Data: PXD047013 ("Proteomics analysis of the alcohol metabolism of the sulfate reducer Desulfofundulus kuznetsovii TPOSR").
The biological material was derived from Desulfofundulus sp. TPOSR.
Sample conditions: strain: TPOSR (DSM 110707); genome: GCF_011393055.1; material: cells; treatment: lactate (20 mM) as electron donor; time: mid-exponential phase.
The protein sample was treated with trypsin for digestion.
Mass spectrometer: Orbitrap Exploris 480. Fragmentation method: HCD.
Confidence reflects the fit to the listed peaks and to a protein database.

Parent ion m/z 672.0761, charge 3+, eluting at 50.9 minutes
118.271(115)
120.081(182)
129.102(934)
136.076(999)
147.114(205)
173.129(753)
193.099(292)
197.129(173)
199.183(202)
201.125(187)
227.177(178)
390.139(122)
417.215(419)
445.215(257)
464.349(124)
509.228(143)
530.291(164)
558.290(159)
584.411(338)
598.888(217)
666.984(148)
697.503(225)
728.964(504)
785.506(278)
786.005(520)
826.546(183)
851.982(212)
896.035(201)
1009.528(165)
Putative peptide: (-17.03)-QLGYILFEKLELPVIKK
Chance of being right: 90%
Mods: cyclisation to pyroglutamate on the N-terminus; Elemental formula: C99H160N20O24; Calculated mass: 2013.1914 Da; Explained intensity: 69%; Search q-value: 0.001; Protein match: DNA polymerase I (polA, A0A1M6FAG6); Precursor neutral mass: 2013.206 Da; Residues the ladder does not order: Q1-Y4, L6-F7, E8-L10, P13-K16
Peak identities: 136.076 -> imm. Y, 129.102 -> y1-18, 786.005 -> y13^2 M+1, 728.964 -> y12^2, 417.215 -> a4, 584.411 -> y5, 785.506 -> y13^2, 445.215 -> b4, 697.503 -> y6, 598.888 -> y10^2, 147.114 -> y1, 199.183 -> internal IL-28, 826.546 -> y7, 120.081 -> imm. F, 227.177 -> internal IL, 197.129 -> a2, 558.290 -> b5